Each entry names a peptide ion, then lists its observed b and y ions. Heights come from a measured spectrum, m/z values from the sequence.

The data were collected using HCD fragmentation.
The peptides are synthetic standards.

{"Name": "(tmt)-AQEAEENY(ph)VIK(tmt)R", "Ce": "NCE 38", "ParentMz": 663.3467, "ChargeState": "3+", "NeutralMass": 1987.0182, "m_z": [175.119, 266.692, 301.207, 323.234, 372.768, 429.266, 494.283, 532.377, 551.305, 558.308, 615.826, 629.346, 645.461, 680.347, 715.866, 744.529, 758.388, 780.387, 844.416, 887.431, 907.461, 987.559, 1001.474, 1101.602, 1230.645, 1244.503, 1343.572, 1359.687, 1430.724, 1456.656], "y": [100, 32, 45, 21, 14, 33, 10, 8, 58, 54, 18, 41, 10, 6, 33, 6, 45, 6, 2, 25, 40, 2, 14, 4, 2, 7, 5, 2, 2, 4], "ion": ["y(1)", "y(2)^2+", "b(1)", "y(3)^2+", "y(4)^2+", "b(2)", "y(5)^2+", "y(2)", "y(6)^2+", "b(3)", "y(7)^2+", "b(4)", "y(3)", "y(8)^2+", "y(9)^2+", "y(4)", "b(5)", "y(10)^2+", "y(11)^2+", "b(6)", "b(11)^2+", "y(5)", "b(7)", "y(6)", "y(7)", "b(8)", "b(9)", "y(8)", "y(9)", "b(10)"]}

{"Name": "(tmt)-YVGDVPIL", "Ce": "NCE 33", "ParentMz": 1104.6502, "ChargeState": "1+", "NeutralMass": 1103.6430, "m_z": [342.239, 393.234, 492.302, 549.323, 664.350, 763.419, 860.472, 973.556], "y": [6, 22, 12, 4, 100, 26, 3, 1], "ion": ["y(3)", "b(1)", "b(2)", "b(3)", "b(4)", "b(5)", "b(6)", "b(7)"]}

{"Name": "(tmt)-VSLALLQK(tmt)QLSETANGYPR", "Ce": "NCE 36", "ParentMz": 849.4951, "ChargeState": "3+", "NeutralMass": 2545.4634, "m_z": [175.119, 272.172, 329.239, 416.271, 492.257, 529.355, 600.392, 606.299, 656.442, 713.476, 720.471, 777.013, 778.384, 796.933, 820.529, 826.560, 860.963, 885.050, 917.505, 935.574, 954.619, 994.459, 1009.565, 1028.114, 1056.625, 1107.543, 1109.623, 1186.683, 1235.601], "y": [84, 47, 95, 30, 35, 37, 84, 19, 65, 81, 79, 51, 42, 30, 23, 28, 47, 47, 81, 30, 26, 93, 49, 28, 72, 70, 100, 65, 44], "ion": ["y(1)", "y(2)", "b(1)", "b(2)", "y(4)", "b(3)", "b(4)", "y(5)", "b(8)^2+", "b(5)", "b(9)^2+", "b(10)^2+", "y(7)", "y(12)^2+", "b(11)^2+", "b(6)", "y(13)^2+", "b(12)^2+", "y(14)^2+", "b(13)^2+", "b(7)", "y(9)", "y(16)^2+", "b(15)^2+", "b(16)^2+", "y(10)", "y(18)^2+", "b(18)^2+", "y(11)"]}

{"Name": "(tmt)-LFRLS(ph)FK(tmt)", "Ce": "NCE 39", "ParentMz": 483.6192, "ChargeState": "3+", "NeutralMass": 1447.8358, "m_z": [323.716, 343.254, 376.276, 380.258, 490.323, 523.344, 759.508], "y": [96, 58, 100, 7, 39, 48, 3], "ion": ["b(3)^2+", "b(1)", "y(1)", "b(4)^2+", "b(2)", "y(2)", "b(4)"]}

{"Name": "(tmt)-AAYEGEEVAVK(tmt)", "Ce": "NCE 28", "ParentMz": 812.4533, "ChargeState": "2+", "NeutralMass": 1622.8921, "m_z": [301.207, 372.244, 376.276, 475.344, 535.308, 546.381, 645.450, 664.350, 721.372, 774.492, 850.414, 903.535, 960.556, 979.457, 1078.525, 1089.599, 1149.562, 1248.631, 1252.662, 1323.699], "y": [35, 42, 100, 40, 25, 56, 27, 37, 9, 12, 21, 6, 30, 26, 28, 16, 29, 32, 12, 14], "ion": ["b(1)", "b(2)", "y(1)", "y(2)", "b(3)", "y(3)", "y(4)", "b(4)", "b(5)", "y(5)", "b(6)", "y(6)", "y(7)", "b(7)", "b(8)", "y(8)", "b(9)", "b(10)", "y(9)", "y(10)"]}

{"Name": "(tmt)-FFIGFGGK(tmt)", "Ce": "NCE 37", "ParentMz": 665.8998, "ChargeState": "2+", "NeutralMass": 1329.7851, "m_z": [376.276, 377.239, 433.297, 490.319, 524.307, 637.391, 694.413, 807.493, 841.481, 898.502, 954.561], "y": [12, 63, 12, 38, 68, 51, 100, 38, 12, 7, 40], "ion": ["y(1)", "b(1)", "y(2)", "y(3)", "b(2)", "b(3)", "b(4)", "y(6)", "b(5)", "b(6)", "y(7)"]}

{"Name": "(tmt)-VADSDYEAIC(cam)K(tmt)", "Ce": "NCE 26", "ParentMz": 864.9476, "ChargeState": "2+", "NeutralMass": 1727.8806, "m_z": [329.239, 376.276, 400.276, 515.303, 536.306, 602.335, 649.390, 717.362, 720.428, 849.470, 880.425, 1009.468, 1012.534, 1080.505, 1193.589, 1214.592, 1329.619, 1400.656], "y": [41, 26, 17, 100, 57, 13, 20, 73, 26, 14, 10, 33, 62, 20, 35, 87, 18, 51], "ion": ["b(1)", "y(1)", "b(2)", "b(3)", "y(2)", "b(4)", "y(3)", "b(5)", "y(4)", "y(5)", "b(6)", "b(7)", "y(6)", "b(8)", "b(9)", "y(8)", "y(9)", "y(10)"]}

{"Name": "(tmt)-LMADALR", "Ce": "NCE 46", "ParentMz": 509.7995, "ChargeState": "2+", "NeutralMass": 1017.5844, "m_z": [175.119, 288.203, 343.254, 359.240, 474.295, 545.332, 660.359, 676.345, 731.396], "y": [87, 6, 34, 61, 26, 16, 100, 9, 12], "ion": ["y(1)", "y(2)", "b(1)", "y(3)", "b(2)", "b(3)", "b(4)", "y(6)", "b(5)"]}

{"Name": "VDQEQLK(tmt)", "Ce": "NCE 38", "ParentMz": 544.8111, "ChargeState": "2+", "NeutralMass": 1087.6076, "m_z": [215.103, 343.161, 376.276, 472.204, 489.360, 617.418, 746.461, 874.520, 989.547], "y": [15, 12, 100, 6, 71, 47, 28, 4, 3], "ion": ["b(2)", "b(3)", "y(1)", "b(4)", "y(2)", "y(3)", "y(4)", "y(5)", "y(6)"]}

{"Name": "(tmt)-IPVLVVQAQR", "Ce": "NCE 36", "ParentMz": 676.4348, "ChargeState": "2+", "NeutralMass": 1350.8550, "m_z": [175.119, 343.254, 374.215, 440.307, 502.273, 539.375, 601.342, 652.460, 700.410, 751.528, 813.494, 850.596, 912.562, 978.655, 1009.615, 1049.692], "y": [6, 41, 2, 1, 2, 4, 4, 8, 5, 7, 7, 4, 3, 2, 100, 1], "ion": ["y(1)", "b(1)", "y(3)", "b(2)", "y(4)", "b(3)", "y(5)", "b(4)", "y(6)", "b(5)", "y(7)", "b(6)", "y(8)", "b(7)", "y(9)", "b(8)"]}

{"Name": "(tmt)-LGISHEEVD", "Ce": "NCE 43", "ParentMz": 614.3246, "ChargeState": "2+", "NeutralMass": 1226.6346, "m_z": [134.045, 233.113, 343.254, 369.229, 400.276, 433.750, 498.272, 513.360, 600.392, 737.451, 866.493], "y": [3, 3, 10, 38, 25, 30, 9, 39, 100, 7, 1], "ion": ["y(1)", "y(2)", "b(1)", "b(5)^2+", "b(2)", "b(6)^2+", "b(7)^2+", "b(3)", "b(4)", "b(5)", "b(6)"]}

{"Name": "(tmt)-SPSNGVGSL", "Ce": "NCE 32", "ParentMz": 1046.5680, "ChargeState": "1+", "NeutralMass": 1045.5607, "m_z": [317.202, 501.287, 546.288, 615.330, 672.351, 730.373, 771.420, 828.441, 915.473], "y": [100, 18, 2, 42, 58, 82, 58, 28, 29], "ion": ["b(1)", "b(3)", "y(6)", "b(4)", "b(5)", "y(8)", "b(6)", "b(7)", "b(8)"]}